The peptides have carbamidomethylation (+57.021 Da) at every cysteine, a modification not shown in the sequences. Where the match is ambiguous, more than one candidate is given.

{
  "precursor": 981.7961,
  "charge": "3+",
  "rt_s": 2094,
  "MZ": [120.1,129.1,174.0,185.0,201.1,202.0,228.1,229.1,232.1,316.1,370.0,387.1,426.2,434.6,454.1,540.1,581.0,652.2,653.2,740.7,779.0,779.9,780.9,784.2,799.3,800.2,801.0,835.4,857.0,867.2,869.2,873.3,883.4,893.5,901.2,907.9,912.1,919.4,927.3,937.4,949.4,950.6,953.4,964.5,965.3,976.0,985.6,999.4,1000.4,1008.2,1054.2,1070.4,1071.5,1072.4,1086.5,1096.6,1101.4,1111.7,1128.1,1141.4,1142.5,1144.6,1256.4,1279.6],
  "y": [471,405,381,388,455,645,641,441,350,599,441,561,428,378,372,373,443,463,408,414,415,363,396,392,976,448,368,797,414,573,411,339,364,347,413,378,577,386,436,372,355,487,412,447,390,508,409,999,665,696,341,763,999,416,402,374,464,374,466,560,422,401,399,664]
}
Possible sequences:
  NSNAGGGGGAGGPHDPTGLLDAASLFAYWGR: very high, 99%
PTMs: none | Calculated mass: 2942.3696 Da | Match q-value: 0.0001 | Measured neutral mass: 2942.366 Da
Annotation:
174.0  a2+
202.0  b2+
232.1  y2+
387.1  b4+
540.1  b7-H2O+
652.2  y5+
799.3  y6+
869.2  y16++
927.3  y17++
937.4  b22++
976.0  p-H2O+++
999.4  y8+
1000.4  y8+ 13C
1070.4  y9+
1101.4  y21++
1141.4  y10+
1142.5  y10+ 13C
1256.4  y11+

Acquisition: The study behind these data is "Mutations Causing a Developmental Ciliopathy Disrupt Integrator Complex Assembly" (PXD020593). The study covers Drosophila melanogaster and Homo sapiens. Recorded for this sample: strain: S2. Enzyme: trypsin. Mass spectrometer: Orbitrap Fusion. Fragment masses are of low resolution, good to about 0.5 m/z.